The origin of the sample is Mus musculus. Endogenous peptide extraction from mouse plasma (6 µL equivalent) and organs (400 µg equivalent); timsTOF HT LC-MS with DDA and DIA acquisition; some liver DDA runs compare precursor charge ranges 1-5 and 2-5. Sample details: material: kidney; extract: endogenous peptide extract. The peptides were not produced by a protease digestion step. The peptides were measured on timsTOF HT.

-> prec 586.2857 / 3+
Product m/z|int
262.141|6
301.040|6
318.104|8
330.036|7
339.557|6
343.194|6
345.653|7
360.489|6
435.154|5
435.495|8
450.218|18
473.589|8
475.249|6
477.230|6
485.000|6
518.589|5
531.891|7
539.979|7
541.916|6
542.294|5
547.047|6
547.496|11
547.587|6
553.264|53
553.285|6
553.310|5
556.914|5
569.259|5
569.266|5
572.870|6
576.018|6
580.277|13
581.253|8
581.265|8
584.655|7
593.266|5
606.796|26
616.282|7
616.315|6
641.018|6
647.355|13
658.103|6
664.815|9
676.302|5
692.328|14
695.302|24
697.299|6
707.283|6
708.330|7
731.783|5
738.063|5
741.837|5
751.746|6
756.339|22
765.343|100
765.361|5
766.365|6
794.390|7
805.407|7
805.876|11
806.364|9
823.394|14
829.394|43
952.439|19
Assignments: 262.14 y(2) +DK, 450.22 y(4) +ST, 581.27 y(5) +M, 695.30 y(6) +N, 823.39 y(7) +K, 952.44 y(8) +E, 606.80 y(10)^2 +FL, 765.34 y(13)^2 +DSD, 829.39 y(14)^2 +K, 553.26 y(14)^3, 343.19 b(3) +VKD, 692.33 b(6) +SDF, 805.41 b(7) +L, 805.88 b(14)^2, 806.36 y(7)-NH3, 756.34 y(13)-H2O^2, 580.28 p-H2O^3, 435.15 int. MSTD
What it could be:
1) VKDSDFLEKNMSTDK, probability 99%
Mods: none; Theoretical neutral mass: 1755.8349 Da; Explained intensity: 58%; Cleavages seen: 12 of 14; Taxon: Mus musculus; Stretches of unproven order: S4-D5, S12-T13